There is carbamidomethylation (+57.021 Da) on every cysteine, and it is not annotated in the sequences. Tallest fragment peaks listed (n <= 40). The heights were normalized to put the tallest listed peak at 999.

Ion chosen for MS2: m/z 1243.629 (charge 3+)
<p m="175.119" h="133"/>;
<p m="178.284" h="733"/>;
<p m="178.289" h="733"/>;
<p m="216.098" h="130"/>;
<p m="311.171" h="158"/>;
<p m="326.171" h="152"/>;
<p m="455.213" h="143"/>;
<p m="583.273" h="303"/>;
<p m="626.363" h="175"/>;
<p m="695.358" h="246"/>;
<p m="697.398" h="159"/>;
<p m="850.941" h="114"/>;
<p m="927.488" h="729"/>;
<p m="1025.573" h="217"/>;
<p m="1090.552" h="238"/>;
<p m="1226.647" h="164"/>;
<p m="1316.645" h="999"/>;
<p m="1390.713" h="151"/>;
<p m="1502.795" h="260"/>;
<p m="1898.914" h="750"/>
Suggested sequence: KGGVNVAAGTGISNYINTIPVEEQPEYPGNLELER (90%)
Modified residues: none; Theoretical neutral mass: 3727.8693 Da; Bond coverage: 11 of 34; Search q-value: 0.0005; From protein: Pyruvate dehydrogenase E1 component (aceE, P0AFG9); Residues: 46-80; Organism: Escherichia coli; Precursor neutral mass: 3727.865 Da; Stretches of unproven order: K1-A7, G9-I12, S13-N14, N17-I19, P20-Q24, P25-E26, P28-E34
Identified fragments:
175.119 y1
216.098 int. NT
326.171 int. PVE
455.213 int. PVEE
583.273 int. PVEEQ
626.363 b7
695.358 b15++
697.398 b8
927.488 y8
1025.573 b12
1090.552 y9
1226.647 b14
1316.645 y11
1502.795 b16
1898.914 y16

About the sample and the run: Organism: Escherichia coli. Conditions of this sample: run type: fraction series; strain: K12; material: affinity pull-down eluate from cell lysate; genotype: SPA-tagged yacL; treatment: anti-FLAG pull-down, bait YacL; extract: sulfo-SDA crosslinked tryptic peptides, peptide size exclusion fraction; fraction: SEC fraction 06. Protease: trypsin. The measurements were made on Orbitrap Fusion Lumos.